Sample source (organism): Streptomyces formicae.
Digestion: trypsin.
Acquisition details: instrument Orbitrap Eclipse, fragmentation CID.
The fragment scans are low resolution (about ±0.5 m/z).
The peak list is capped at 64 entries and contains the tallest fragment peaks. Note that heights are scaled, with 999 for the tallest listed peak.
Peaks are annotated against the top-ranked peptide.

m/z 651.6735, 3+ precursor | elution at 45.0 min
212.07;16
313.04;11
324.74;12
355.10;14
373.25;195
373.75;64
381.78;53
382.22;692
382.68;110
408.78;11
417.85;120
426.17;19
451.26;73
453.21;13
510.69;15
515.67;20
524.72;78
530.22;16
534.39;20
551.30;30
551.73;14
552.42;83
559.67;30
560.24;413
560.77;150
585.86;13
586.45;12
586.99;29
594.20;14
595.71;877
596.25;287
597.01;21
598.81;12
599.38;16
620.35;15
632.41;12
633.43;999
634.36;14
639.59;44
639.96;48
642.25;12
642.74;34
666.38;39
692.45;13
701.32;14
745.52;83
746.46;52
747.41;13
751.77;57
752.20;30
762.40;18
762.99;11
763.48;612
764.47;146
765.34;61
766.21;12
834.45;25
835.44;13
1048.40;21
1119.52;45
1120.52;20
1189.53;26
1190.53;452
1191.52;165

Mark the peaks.
ion	m/z
y1 +K(tmtpro)	451.26
y2 +T	552.42
y3 +N	666.38
y4 +P	763.48
y4^2+	382.22
y5 +A	834.45
y5^2+	417.85
b7	1048.40
b7^2+	524.72
b8 +A	1119.52
b8^2+	560.24
b9 +A	1190.53
b9^2+	595.71
b12^2+ +PNT	751.77
y4-18	745.52
y4-18^2+	373.25
b7-18^2+	515.67
b8-18^2+	551.30
y4 isotope	764.47
y5 isotope	835.44
b8 isotope	1120.52
b9 isotope	1191.52

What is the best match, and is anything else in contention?
(tmtpro)-SDEEPADAAPNTK(tmtpro) - 0.99